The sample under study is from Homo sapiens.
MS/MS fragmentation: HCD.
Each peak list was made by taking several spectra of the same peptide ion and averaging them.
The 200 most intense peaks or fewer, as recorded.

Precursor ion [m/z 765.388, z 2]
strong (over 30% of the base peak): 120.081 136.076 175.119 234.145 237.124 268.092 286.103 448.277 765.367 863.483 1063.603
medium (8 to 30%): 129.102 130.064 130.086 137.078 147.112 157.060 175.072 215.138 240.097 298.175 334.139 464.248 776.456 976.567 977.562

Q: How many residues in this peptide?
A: 14 residues in total.

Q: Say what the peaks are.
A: 147.112 [y1]; 234.145 [y2]; 448.277 [y4]; 776.456 [y7]; 863.483 [y8]; 976.567 [y9]; 1063.603 [y10]; 129.102 [y1-18]; 130.086 [y1-17]; 286.103 [b3-18]; 175.072 [a2]; 215.138 [internal TL]; 136.076 [immonium Y]; 137.078 [immonium Y M+1]; 977.562 [y9 M+1]

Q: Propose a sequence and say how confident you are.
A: DSTYSLSNTLTLSK
Confidence in the match: near certain, 99%

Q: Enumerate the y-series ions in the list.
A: y1, y2, y4, y7, y8, y9 and y10.

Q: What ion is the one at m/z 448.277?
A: At m/z 448.277 the ion is y4, which denotes the last 4 residues (TLSK), charge 1+.